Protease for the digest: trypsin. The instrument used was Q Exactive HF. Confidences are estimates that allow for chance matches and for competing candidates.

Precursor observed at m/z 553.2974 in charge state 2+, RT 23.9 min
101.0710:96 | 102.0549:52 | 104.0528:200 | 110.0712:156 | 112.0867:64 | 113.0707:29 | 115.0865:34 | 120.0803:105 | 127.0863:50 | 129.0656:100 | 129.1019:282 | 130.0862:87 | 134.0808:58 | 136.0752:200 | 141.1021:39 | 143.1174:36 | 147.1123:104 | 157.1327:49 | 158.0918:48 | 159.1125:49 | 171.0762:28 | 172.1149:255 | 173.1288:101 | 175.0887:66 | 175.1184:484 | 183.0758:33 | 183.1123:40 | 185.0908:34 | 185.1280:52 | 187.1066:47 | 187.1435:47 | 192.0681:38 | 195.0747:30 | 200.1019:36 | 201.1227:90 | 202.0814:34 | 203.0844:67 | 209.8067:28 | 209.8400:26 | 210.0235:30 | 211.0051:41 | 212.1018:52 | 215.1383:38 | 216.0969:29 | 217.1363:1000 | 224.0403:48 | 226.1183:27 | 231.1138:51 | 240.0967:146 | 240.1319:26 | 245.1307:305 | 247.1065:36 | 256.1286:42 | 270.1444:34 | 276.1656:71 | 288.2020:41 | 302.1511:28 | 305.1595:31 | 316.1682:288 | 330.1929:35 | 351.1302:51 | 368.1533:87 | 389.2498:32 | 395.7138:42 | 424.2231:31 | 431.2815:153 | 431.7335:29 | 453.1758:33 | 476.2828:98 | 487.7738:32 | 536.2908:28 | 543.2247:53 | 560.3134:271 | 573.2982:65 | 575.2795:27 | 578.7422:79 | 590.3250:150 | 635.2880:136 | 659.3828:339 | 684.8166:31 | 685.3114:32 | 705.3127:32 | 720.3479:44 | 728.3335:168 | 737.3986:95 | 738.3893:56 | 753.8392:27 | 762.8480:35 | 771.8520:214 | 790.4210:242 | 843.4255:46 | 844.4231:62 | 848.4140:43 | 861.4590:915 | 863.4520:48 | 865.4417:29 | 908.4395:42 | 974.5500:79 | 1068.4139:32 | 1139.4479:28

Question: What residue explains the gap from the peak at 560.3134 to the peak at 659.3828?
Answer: A gap of 99.0694 fits valine (V), residue mass 99.0684.

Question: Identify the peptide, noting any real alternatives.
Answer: MIAMVEGAKR
Probability: 99%

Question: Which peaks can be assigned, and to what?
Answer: [(101.0710, "GA-CO internal"), (102.0549, "immonium E"), (104.0528, "immonium M"), (112.0867, "immonium R-NH3"), (129.0656, "GA internal"), (157.1327, "IA-CO internal"), (158.0918, "y1-NH3"), (175.0887, "AM-CO internal"), (175.1184, "y1"), (185.1280, "IA internal"), (203.0844, "AM internal"), (217.1363, "a2"), (231.1138, "MV internal"), (245.1307, "b2"), (302.1511, "AMV internal"), (316.1682, "b3"), (330.1929, "y6(2+)"), (395.7138, "y7(2+)"), (487.7738, "y9(2+)"), (560.3134, "y5"), (659.3828, "y6"), (790.4210, "y7"), (861.4590, "y8"), (974.5500, "y9")]

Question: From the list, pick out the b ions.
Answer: b2 and b3.

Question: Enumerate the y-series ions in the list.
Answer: y1, y5, y6, y7, y8 and y9.

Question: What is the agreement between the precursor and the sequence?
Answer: The deviation from the calculated m/z of 553.2965 is +1.7 ppm.